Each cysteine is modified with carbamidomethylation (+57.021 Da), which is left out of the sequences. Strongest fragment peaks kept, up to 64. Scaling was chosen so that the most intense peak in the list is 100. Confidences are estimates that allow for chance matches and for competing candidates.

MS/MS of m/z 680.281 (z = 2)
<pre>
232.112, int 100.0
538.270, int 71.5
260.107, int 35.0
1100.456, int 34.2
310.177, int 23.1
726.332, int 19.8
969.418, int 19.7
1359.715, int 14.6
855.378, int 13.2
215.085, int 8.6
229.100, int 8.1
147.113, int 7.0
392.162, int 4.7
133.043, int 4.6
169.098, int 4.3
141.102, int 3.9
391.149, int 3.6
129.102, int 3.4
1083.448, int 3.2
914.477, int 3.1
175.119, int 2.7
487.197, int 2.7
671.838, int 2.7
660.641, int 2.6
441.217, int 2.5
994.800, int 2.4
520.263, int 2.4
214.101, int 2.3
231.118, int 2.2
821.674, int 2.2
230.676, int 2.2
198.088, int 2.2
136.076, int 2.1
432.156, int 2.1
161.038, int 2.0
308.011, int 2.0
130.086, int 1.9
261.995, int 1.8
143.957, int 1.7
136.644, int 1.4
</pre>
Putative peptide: CVMNEGMPMYK (very strong, 99%)
Formula: C56H90N14O17S4 | Monoisotopic mass: 1358.5491 Da | Explained intensity: 84% | Cleavages seen: 8 of 10 | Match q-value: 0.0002 | From protein: DnaJ homolog subfamily A member 1 (LOC113500490, A0A7E5W8U8) | Organism: Trichoplusia ni | Measured neutral mass: 1358.547 Da
Ions assigned: y1-H2O at 129.10; y1-NH3 at 130.09; a1 at 133.04; imm Y at 136.08; y1 at 147.11; MP internal at 229.10; VM internal at 231.12; a2 at 232.11; b2 at 260.11; y2 at 310.18; b3 at 391.15; PMY internal at 392.16; MNEG internal at 432.16; y3 at 441.22; y4-H2O at 520.26; y4 at 538.27; y6 at 726.33; y7 at 855.38; y8 at 969.42; y9 at 1100.46

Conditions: The study's record names Spodoptera frugiperda and Trichoplusia ni. Conditions of this sample: strain: High Five; material: cells; extract: tryptic peptides, high pH reversed-phase prefractionated; method: MaxQuant Andromeda peak list, HCD FTMS. Cleavage enzyme: trypsin. Note that fragments of known charge are reported as if singly charged.